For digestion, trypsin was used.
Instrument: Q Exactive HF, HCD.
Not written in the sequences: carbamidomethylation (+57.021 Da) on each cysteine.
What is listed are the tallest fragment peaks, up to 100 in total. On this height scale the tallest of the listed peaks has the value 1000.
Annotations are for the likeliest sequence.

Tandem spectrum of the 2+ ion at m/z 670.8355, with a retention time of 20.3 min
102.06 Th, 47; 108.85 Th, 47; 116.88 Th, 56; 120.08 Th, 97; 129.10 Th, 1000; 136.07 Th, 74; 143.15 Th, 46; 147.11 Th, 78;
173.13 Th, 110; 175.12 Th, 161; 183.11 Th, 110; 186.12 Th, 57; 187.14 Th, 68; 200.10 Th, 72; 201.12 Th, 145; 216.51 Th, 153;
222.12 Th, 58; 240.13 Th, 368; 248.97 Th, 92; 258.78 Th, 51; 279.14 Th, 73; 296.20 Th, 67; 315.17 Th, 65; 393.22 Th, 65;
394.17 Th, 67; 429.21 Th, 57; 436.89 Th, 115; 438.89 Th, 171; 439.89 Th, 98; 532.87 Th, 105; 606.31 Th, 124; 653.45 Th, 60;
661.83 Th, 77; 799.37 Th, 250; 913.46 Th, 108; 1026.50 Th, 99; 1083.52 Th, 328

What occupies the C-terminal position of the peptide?
Arginine (R).

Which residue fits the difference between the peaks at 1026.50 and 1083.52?
The residue matching the gap of 57.02 is glycine (G), residue mass 57.02.

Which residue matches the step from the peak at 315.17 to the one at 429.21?
The gap amounts to 114.04; the matching residue is asparagine (N) at residue mass 114.04.

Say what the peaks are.
102.06 a_1 | 120.08 immonium F | 136.07 immonium Y | 175.12 y_1 | 240.13 b_2-H2O | 315.17 b_3 | 393.22 y_3 | 429.21 b_4 | 606.31 y_10^2 | 661.83 precursor-H2O^2 | 799.37 y_6 | 1026.50 y_8 | 1083.52 y_9

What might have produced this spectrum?
EKGNLENYFAR
How sure: confident, 99%

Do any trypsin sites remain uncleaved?
missed=1; after K2.